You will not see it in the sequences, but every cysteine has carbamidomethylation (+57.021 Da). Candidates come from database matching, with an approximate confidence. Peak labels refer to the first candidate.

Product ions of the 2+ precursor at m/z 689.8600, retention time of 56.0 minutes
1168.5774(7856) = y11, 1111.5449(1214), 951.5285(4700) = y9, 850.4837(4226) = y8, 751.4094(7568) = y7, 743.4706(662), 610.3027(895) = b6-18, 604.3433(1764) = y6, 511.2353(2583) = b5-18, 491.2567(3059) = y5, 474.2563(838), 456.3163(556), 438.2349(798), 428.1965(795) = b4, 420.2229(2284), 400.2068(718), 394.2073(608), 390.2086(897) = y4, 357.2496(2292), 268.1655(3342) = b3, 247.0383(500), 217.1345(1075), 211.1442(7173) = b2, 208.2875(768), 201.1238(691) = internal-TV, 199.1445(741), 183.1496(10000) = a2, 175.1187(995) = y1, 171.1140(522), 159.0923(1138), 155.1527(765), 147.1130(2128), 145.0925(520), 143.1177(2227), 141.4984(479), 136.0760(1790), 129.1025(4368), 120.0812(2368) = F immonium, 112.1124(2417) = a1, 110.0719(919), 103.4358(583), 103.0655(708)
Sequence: (+26)-LAGCTVFITGASR [fairly high, 85%] or none of these [very low, 15%]
Modified residues: an acetaldehyde adduct on the N-terminus
Precursor error: -1.5 ppm
Explained intensity: 68%
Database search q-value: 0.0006
Protein match: Hydroxysteroid dehydrogenase-like protein 2 (HSDL2, Q6YN16)
Position in protein: 8-20
Observed mass: 1377.705 Da
Order not fixed by the main ion series: L1-A2, G10-S12

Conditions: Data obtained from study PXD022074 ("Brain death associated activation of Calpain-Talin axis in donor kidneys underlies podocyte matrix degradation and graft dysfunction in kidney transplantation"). Species sampled: Homo sapiens. Sample conditions: run type: fraction series; material: kidney cortex biopsy, pooled; fraction: gel slice 14. The proteins underwent trypsin digestion. The instrument was Q Exactive HF.